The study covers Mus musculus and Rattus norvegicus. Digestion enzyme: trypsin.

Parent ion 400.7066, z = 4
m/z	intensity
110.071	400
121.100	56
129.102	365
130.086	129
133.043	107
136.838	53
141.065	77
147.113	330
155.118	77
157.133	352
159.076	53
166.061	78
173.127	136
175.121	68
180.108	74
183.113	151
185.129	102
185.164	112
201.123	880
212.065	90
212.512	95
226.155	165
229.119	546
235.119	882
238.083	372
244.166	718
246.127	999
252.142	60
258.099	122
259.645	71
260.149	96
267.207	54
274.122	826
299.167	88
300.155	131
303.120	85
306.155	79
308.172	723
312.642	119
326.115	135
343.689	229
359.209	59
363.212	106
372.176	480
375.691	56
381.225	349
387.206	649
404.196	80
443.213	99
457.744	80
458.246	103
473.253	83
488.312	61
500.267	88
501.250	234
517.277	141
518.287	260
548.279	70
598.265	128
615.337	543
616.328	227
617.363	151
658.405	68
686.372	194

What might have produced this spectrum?
  C(cam)LLNNADLAPHHPK, probability 99%

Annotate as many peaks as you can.
110.07 imm(H); 129.10 y_1-H2O; 130.09 y_1-NH3; 133.04 a_1; 147.11 y_1; 157.13 LA-CO internal; 185.13 LA internal; 201.12 DL-CO internal; 226.16 y_2-H2O; 229.12 DL internal; 235.12 PH internal; 244.17 y_2; 246.13 a_2; 259.65 y_4++; 274.12 b_2; 300.16 ADL internal; 306.16 APH internal; 308.17 y_5++; 343.69 y_6++; 359.21 a_3; 363.21 y_3-H2O; 372.18 PHH internal; 381.23 y_3; 387.21 b_3; 443.21 APHH internal; 457.74 y_8++; 473.25 a_4; 501.25 b_4; 518.29 y_4; 598.27 b_5-NH3; 615.34 y_5; 686.37 y_6

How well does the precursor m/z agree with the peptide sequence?
By calculation the m/z is 400.7070, which means an error of -0.9 ppm.